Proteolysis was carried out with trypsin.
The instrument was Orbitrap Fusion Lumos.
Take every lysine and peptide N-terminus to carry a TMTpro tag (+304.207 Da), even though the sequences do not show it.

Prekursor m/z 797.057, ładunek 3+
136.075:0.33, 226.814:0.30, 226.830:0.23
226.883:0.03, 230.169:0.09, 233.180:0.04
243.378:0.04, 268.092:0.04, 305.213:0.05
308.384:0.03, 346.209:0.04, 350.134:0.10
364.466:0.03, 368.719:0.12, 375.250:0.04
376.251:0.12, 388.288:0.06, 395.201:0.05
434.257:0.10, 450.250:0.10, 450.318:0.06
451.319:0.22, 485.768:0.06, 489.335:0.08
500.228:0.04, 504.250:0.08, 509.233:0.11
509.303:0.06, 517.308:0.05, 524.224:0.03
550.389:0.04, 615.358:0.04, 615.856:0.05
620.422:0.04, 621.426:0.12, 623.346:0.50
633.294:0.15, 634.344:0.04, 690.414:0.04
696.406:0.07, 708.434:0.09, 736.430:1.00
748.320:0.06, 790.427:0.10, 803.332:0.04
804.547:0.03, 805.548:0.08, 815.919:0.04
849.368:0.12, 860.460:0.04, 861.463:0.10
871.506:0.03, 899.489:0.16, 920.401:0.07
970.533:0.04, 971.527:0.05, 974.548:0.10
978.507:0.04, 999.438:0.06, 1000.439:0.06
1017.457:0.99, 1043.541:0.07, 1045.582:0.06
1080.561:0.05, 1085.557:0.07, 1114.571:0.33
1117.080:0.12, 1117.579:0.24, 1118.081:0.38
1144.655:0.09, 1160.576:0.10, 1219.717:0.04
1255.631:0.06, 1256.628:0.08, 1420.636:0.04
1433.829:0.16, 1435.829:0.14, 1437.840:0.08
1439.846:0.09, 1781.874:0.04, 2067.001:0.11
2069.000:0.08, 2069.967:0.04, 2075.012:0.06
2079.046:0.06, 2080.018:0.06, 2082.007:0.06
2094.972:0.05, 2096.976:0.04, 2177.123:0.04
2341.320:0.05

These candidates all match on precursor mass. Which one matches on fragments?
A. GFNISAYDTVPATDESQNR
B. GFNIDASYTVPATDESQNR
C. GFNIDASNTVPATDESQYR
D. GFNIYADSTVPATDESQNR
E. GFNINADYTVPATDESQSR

The answer is D.

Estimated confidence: 99%
Peak assignments: {"736.430": "b4+", "1017.457": "y9+", "623.346": "b3+", "136.075": "imm Y", "899.489": "b5+", "633.294": "y5+", "849.368": "y7+", "509.233": "y9++", "350.134": "internal-YAD", "708.434": "a4+", "504.250": "y4+", "1256.628": "b9-H2O+ 13C", "1085.557": "b7+", "920.401": "y8+", "1255.631": "b9-H2O+", "748.320": "y6+", "1000.439": "y9-NH3+", "999.438": "y9-H2O+", "509.303": "b2+", "305.213": "tag ion", "970.533": "b6+", "500.228": "y9-H2O++"}
Likely also present: ALGEDAIAVK, charge 2, m/z 797.99; its peaks: y1+ 451.319, b2+ 489.335, y2+ 550.389, y3+ 621.426, b5+ 790.427, y5+ 805.548, b6+ 861.463, b7+ 974.548, b8+ 1045.582, b9+ 1144.655, y9+ 1219.717